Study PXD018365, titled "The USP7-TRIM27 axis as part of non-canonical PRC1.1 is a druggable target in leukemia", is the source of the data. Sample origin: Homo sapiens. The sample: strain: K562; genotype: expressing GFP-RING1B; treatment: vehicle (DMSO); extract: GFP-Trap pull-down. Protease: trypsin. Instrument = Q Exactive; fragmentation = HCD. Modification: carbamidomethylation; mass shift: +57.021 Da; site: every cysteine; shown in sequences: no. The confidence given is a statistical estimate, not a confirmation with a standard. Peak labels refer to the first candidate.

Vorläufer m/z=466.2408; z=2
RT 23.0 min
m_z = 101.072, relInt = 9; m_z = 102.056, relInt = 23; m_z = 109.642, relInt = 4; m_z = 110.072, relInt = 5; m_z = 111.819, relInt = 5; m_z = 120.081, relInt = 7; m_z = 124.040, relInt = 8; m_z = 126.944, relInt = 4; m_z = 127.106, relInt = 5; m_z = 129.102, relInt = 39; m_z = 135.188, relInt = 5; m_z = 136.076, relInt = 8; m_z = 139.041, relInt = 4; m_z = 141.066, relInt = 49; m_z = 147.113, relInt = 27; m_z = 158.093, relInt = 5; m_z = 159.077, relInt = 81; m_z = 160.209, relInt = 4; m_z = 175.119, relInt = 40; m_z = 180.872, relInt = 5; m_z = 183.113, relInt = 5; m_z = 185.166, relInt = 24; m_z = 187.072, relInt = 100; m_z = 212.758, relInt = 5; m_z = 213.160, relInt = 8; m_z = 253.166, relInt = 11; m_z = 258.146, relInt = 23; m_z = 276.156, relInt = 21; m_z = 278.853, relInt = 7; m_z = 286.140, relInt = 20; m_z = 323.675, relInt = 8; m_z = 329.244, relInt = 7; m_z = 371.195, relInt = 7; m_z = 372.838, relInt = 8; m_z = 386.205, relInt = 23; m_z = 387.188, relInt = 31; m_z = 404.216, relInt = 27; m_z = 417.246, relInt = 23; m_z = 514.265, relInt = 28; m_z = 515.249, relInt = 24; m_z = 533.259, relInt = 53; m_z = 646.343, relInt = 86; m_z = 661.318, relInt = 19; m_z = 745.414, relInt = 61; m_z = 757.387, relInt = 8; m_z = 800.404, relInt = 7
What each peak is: y1 at 147.11, y2 at 276.16, y3 at 404.22, y4 at 533.26, y5 at 646.34, y5(2+) at 323.68, y6 at 745.41, b2 at 187.07, b3 at 286.14, y1-H2O at 129.10, y3-H2O at 386.21, y3-NH3 at 387.19, y4-H2O at 515.25, a2 at 159.08, a3 at 258.15, internal VL-CO at 185.17, internal VL at 213.16, internal LEQ at 371.20, Imm-Q at 101.07, Imm-E at 102.06
Peptide candidates:
1) GEVLEQEK [high, 99%]
Chemical formula: C39H66N10O16; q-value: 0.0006; Source protein: Polycomb group RING finger protein 2 (PCGF2, P35227); Taxon: Homo sapiens; Precursor neutral mass: 930.467 Da